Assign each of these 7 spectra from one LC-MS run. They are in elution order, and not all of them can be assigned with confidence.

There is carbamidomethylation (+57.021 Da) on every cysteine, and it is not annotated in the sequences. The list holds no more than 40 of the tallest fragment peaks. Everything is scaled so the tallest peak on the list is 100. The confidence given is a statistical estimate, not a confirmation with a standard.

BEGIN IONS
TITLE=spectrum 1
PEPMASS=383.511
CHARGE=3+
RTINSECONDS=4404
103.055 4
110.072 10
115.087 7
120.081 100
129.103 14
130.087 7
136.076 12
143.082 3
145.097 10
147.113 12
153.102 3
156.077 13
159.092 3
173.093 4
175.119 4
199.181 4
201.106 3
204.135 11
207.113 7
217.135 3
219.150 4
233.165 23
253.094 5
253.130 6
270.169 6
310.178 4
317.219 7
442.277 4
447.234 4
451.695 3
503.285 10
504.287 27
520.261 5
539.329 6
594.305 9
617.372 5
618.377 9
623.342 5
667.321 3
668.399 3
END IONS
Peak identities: 156.077 -> y1 +H; 253.130 -> y2 +P; 451.695 -> y7++; 219.150 -> a2; 110.072 -> imm H; 120.081 -> imm F; 136.076 -> imm Y
Assignment: FVHDFYSPH (speculative) / CPRCGAHYK (speculative)
Observed mass: 1147.511 Da

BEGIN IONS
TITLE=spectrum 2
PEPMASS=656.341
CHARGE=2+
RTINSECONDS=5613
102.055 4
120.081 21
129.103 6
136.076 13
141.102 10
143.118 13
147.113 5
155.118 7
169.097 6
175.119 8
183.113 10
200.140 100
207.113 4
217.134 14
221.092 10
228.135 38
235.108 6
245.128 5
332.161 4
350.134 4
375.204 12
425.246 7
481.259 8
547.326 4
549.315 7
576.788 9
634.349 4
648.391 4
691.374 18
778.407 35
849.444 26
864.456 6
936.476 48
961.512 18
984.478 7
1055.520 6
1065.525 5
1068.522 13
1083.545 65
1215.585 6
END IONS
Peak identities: 175.119 -> y1 +R; 547.326 -> y5; 634.349 -> y6 +S; 691.374 -> y7 +G; 778.407 -> y8 +S; 849.444 -> y9 +A; 936.476 -> y10 +S; 1083.545 -> y11 +F; 228.135 -> b2 +NI; 375.204 -> b3 +F; 1065.525 -> y11-H2O; 200.140 -> a2; 207.113 -> int(FS-CO); 235.108 -> int(FS); 120.081 -> imm F
Assignment: NIFSASGSSVSVR selected as M+1 (firm)
Calculated monoisotopic mass: 1309.6626 Da | Intensity explained: 66% | Bonds covered: 8 of 12 | Protein's organism: Gallus gallus | Observed mass: 1310.667 Da (M+1 peak)

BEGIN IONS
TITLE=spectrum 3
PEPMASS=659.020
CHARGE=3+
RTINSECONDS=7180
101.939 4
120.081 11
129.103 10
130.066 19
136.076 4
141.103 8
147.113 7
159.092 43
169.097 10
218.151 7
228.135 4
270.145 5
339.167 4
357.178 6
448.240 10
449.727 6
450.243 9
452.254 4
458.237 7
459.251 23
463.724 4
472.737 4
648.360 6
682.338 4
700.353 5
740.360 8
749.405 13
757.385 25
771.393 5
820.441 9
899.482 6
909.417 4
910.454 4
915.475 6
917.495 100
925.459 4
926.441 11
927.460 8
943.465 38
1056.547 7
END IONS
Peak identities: 147.113 -> y1 +K; 218.151 -> y2 +A; 448.240 -> y4 +TE; 648.360 -> y6 +SI; 749.405 -> y7 +T; 820.441 -> y8 +A; 917.495 -> y9 +P; 459.251 -> y9++; 757.385 -> b7; 943.465 -> b8 +W; 1056.547 -> b9 +I; 129.103 -> y1-H2O; 899.482 -> y9-H2O; 450.243 -> y9-H2O++; 740.360 -> b7-NH3; 925.459 -> b8-H2O; 926.441 -> b8-NH3; 463.724 -> b8-NH3++; 915.475 -> a8; 141.103 -> int(PA-CO); 169.097 -> int(PA); 228.135 -> int(IN); 270.145 -> int(PAT); 339.167 -> int(EIN-H2O); 357.178 -> int(EIN); 159.092 -> imm W
Assignment: KTEINGNWIPATSITEAK selected as M+2 (firm)
Calculated monoisotopic mass: 1972.0266 Da | Intensity explained: 81% | Bonds covered: 9 of 17 | Protein's organism: Gallus gallus | Observed mass: 1974.038 Da (M+2 peak)

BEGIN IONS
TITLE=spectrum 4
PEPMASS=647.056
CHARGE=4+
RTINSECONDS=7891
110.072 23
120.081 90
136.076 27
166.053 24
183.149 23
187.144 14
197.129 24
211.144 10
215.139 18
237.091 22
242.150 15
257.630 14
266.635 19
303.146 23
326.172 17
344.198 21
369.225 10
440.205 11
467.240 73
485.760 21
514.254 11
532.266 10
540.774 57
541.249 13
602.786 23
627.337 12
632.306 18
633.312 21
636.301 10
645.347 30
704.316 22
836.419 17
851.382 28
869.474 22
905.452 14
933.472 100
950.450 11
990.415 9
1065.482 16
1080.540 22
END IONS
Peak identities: 303.146 -> y2 +HF; 440.205 -> y3 +H; 541.249 -> y4 +T; 704.316 -> y5 +Y; 851.382 -> y6 +F; 950.450 -> y7 +V; 1065.482 -> y8 +D; 532.266 -> b5; 266.635 -> b5++; 645.347 -> b6 +L; 485.760 -> b9++ +PLD; 514.254 -> b5-H2O; 257.630 -> b5-H2O++; 627.337 -> b6-H2O; 326.172 -> int(PLD); 110.072 -> imm H; 120.081 -> imm F; 136.076 -> imm Y
Assignment: HVGHTLPLDYSNNADVFYTHHF selected as M+1 (good)
Calculated monoisotopic mass: 2583.1931 Da | Intensity explained: 41% | Bonds covered: 10 of 21 | Protein's organism: Gallus gallus | Observed mass: 2584.195 Da (M+1 peak)

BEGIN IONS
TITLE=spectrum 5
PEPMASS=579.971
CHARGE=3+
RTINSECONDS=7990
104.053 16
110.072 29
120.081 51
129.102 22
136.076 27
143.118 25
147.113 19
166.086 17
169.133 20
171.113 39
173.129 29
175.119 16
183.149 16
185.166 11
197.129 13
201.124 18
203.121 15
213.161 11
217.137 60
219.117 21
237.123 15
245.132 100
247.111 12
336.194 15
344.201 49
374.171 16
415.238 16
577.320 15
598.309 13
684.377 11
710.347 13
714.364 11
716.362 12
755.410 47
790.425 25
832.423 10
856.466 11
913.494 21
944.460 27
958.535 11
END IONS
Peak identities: 175.119 -> y1 +R; 710.347 -> y6; 944.460 -> y8 +PH; 110.072 -> imm H; 120.081 -> imm F; 136.076 -> imm Y
Assignment: PPLPEFIPHGDVTYR (speculative) / LVGAEDDSRIAPIPER (speculative) / VIEARDADVGHNSVQK (speculative)
Observed mass: 1736.891 Da

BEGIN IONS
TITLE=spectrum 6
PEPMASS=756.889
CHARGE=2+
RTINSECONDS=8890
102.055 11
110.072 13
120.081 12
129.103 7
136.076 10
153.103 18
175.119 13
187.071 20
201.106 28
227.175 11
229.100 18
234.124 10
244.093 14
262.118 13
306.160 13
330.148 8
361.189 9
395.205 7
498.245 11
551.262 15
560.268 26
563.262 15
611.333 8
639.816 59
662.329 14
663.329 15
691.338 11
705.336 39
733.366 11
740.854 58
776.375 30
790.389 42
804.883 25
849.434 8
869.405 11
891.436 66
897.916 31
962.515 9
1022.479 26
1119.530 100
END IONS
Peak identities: nothing assigned
Assignment: unidentified
Observed mass: 1511.763 Da

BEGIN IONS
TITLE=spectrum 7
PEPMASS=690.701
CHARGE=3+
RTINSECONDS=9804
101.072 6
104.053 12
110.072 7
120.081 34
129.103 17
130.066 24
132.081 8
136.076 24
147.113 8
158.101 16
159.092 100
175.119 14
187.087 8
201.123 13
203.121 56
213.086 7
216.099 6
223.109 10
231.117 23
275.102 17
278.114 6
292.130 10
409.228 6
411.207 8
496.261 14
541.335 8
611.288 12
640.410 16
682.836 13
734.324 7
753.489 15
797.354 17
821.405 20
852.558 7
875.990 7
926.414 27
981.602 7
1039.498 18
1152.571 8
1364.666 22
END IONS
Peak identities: 292.130 -> y2 +WS; 541.335 -> b5; 640.410 -> b6 +V; 753.489 -> b7 +I; 852.558 -> b8 +V; 981.602 -> b9 +E; 101.072 -> imm Q; 159.092 -> imm W
Assignment: KGEILVIVEKPEEQWWS (good)
Calculated monoisotopic mass: 2069.0833 Da | Intensity explained: 26% | Bonds covered: 6 of 16 | Observed mass: 2069.081 Da | Termini: one end was not made by the enzyme

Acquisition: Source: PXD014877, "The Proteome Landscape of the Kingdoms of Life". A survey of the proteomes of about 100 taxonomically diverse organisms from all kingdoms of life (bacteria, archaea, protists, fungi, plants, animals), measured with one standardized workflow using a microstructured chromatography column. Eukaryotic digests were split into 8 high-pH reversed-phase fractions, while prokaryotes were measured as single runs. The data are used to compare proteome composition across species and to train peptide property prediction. Protein cleavage by trypsin. Peptides were fragmented with HCD and the spectra were recorded on Q Exactive.